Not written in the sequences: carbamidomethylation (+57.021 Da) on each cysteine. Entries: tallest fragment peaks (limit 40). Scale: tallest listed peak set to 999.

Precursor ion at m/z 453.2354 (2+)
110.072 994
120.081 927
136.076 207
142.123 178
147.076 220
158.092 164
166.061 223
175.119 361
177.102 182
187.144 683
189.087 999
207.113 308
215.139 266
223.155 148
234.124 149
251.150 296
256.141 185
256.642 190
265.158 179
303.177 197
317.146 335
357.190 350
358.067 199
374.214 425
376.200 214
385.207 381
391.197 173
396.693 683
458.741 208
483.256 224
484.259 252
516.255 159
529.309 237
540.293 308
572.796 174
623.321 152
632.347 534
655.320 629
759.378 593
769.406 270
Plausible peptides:
1. LHDAFFR (highly likely)
Mods: none | Chemical formula: C43H60N12O10 | Calculated monoisotopic mass: 904.4555 Da | Precursor mass error: +0.8 ppm | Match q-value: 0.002 | Source protein: Splicing factor 3b, subunit 2 (A0A0F7SKF6) | Species: Phaffia rhodozyma | Neutral mass: 904.456 Da
Fragment assignments: 175.119 is y1, 540.293 is y4, 655.320 is y5, 396.693 is y6^2, 251.150 is b2, 158.092 is y1-NH3, 223.155 is a2, 110.072 is imm(H), 120.081 is imm(F)

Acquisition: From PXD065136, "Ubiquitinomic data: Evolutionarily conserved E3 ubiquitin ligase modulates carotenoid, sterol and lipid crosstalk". This one is from Phaffia rhodozyma. The sample: strain: CBS 6938; genotype: wild type; material: cells; time: 12 h culture; extract: K-ε-GG ubiquitin remnant peptide enrichment. Digestion enzyme: trypsin. The spectra come from Q Exactive HF-X, and fragmentation was by HCD.